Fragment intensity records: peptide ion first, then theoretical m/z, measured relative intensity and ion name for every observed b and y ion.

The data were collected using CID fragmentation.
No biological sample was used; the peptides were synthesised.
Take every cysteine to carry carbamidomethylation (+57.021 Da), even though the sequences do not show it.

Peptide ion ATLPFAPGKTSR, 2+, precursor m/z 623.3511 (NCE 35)
m/z 1073.6102; i 1; label y10+
m/z 1071.5834; i 1; label b11+
m/z 984.5513; i 1; label b10+
m/z 960.5261; i 28; label y9+
m/z 883.5036; i 1; label b9+
m/z 863.4734; i 4; label y8+
m/z 755.4086; i 1; label b8+
m/z 716.4050; i 9; label y7+
m/z 698.3872; i 1; label b7+
m/z 645.3679; i 31; label y6+
m/z 601.3344; i 5; label b6+
m/z 587.8326; i 2; label y11++
m/z 548.3151; i 1; label y5+
m/z 537.3087; i 24; label y10++
m/z 536.2953; i 1; label b11++
m/z 530.2973; i 1; label b5+
m/z 492.7793; i 1; label b10++
m/z 491.2936; i 1; label y4+
m/z 480.7667; i 100; label y9++
m/z 442.2554; i 1; label b9++
m/z 432.2403; i 1; label y8++
m/z 383.2289; i 1; label b4+
m/z 363.1987; i 1; label y3+
m/z 358.7061; i 2; label y7++
m/z 323.1876; i 1; label y6++
m/z 286.1761; i 1; label b3+
m/z 262.1510; i 1; label y2+
m/z 175.1190; i 1; label y1+

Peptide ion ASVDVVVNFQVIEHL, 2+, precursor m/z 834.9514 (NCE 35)
m/z 1510.8264; i 1; label y13+
m/z 1411.7579; i 6; label y12+
m/z 1400.7421; i 8; label b13+
m/z 1296.7311; i 7; label y11+
m/z 1271.6995; i 10; label b12+
m/z 1197.6626; i 77; label y10+
m/z 1158.6154; i 36; label b11+
m/z 1098.5942; i 99; label y9+
m/z 1059.5470; i 22; label b10+
m/z 999.5258; i 95; label y8+
m/z 931.4883; i 14; label b9+
m/z 885.4828; i 42; label y7+
m/z 799.4329; i 23; label y14++
m/z 784.4199; i 25; label b8+
m/z 769.4041; i 100; label b14++
m/z 755.9169; i 18; label y13++
m/z 738.4145; i 31; label y6+
m/z 706.3826; i 7; label y12++
m/z 670.3770; i 48; label b7+
m/z 610.3559; i 37; label y5+
m/z 599.3350; i 3; label y10++
m/z 571.3086; i 25; label b6+
m/z 511.2875; i 55; label y4+
m/z 500.2665; i 3; label y8++
m/z 472.2402; i 20; label b5+
m/z 443.2451; i 1; label y7++
m/z 398.2034; i 13; label y3+
m/z 373.1718; i 9; label b4+
m/z 269.1608; i 12; label y2+
m/z 258.1448; i 1; label b3+

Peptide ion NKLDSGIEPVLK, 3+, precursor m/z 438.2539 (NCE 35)
m/z 1053.5575; i 1; label b10+
m/z 954.4891; i 1; label b9+
m/z 857.4363; i 3; label b8+
m/z 842.4982; i 1; label y8+
m/z 755.4662; i 3; label y7+
m/z 728.3937; i 13; label b7+
m/z 698.4447; i 10; label y6+
m/z 615.3097; i 57; label b6+
m/z 599.8557; i 9; label y11++
m/z 585.3607; i 100; label y5+
m/z 583.8244; i 12; label b11++
m/z 558.2882; i 11; label b5+
m/z 535.8082; i 12; label y10++
m/z 527.2824; i 33; label b10++
m/z 479.2662; i 1; label y9++
m/z 477.7482; i 2; label b9++
m/z 471.2562; i 8; label b4+
m/z 456.3181; i 48; label y4+
m/z 429.2218; i 61; label b8++
m/z 421.7527; i 16; label y8++
m/z 378.2367; i 10; label y7++
m/z 364.7005; i 53; label b7++
m/z 359.2653; i 7; label y3+
m/z 356.2292; i 16; label b3+
m/z 349.7260; i 25; label y6++
m/z 308.1585; i 9; label b6++
m/z 293.1840; i 7; label y5++
m/z 279.6477; i 3; label b5++
m/z 260.1969; i 77; label y2+
m/z 243.1452; i 10; label b2+
m/z 236.1317; i 1; label b4++
m/z 228.6627; i 11; label y4++
m/z 180.1363; i 1; label y3++
m/z 147.1128; i 15; label y1+

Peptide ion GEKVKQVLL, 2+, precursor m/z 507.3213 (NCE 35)
m/z 882.5407; i 8; label b8+
m/z 827.5713; i 4; label y7+
m/z 769.4567; i 24; label b7+
m/z 699.4763; i 17; label y6+
m/z 670.3882; i 7; label b6+
m/z 600.4079; i 15; label y5+
m/z 542.3297; i 5; label b5+
m/z 478.8106; i 1; label y8++
m/z 472.3130; i 4; label y4+
m/z 441.7740; i 100; label b8++
m/z 414.2893; i 51; label y7++
m/z 414.2347; i 51; label b4+
m/z 385.2320; i 6; label b7++
m/z 350.2418; i 1; label y6++
m/z 344.2544; i 1; label y3+
m/z 335.6978; i 1; label b6++
m/z 315.1663; i 4; label b3+
m/z 300.7076; i 1; label y5++
m/z 271.6685; i 1; label b5++
m/z 245.1860; i 13; label y2+
m/z 187.0713; i 5; label b2+